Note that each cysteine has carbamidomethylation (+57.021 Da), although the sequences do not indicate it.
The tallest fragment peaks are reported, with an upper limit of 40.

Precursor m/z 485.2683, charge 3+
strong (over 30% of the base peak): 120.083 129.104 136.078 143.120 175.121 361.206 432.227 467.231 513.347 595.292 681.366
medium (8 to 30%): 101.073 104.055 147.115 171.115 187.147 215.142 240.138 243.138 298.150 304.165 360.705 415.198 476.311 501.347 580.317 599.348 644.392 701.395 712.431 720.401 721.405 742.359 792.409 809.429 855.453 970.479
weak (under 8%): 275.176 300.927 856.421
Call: IEKLDLFYQER, 0.99
Mods: none
Formula: C67H104N16O20
Theoretical neutral mass: 1452.7613 Da
Precursor error: +15.0 ppm
Explained intensity: 54%
Cleavages seen: 8 of 10
Protein: ATPase involved in DNA repair (MX635_02525, A0AAW8R6K5)
Residues: 280-290
Neutral mass: 1452.783 Da
Order taken from the database: I1-E2, K3-L4
Explained peaks: imm F (120.08) | y4+ (595.29) | imm Y (136.08) | y3+ (432.23) | y1+ (175.12) | y5+ (742.36) | y2+ (304.17) | b5+ (599.35) | imm Q (101.07) | a2+ (215.14) | b6+ (712.43) | y7+ (970.48) | y3-NH3+ (415.20) | b2+ (243.14) | y6+ (855.45) | y4++ (298.15)
Another precursor seems to contribute: KTLGLMQTLYER/3 at m/z 484.94, with y3+ (467.23) | b5+ (513.35) | y4+ (580.32) | b6+ (644.39) | y5+ (681.37) | y6+ (809.43)

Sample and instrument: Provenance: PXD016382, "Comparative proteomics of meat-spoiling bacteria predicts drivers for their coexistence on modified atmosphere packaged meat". Experimental condition: material: bacterial cells; medium: meat simulation medium; time: exponential growth phase. Proteins were digested with trypsin. The measurements used Q Exactive HF-X as the mass spectrometer and HCD for fragmentation.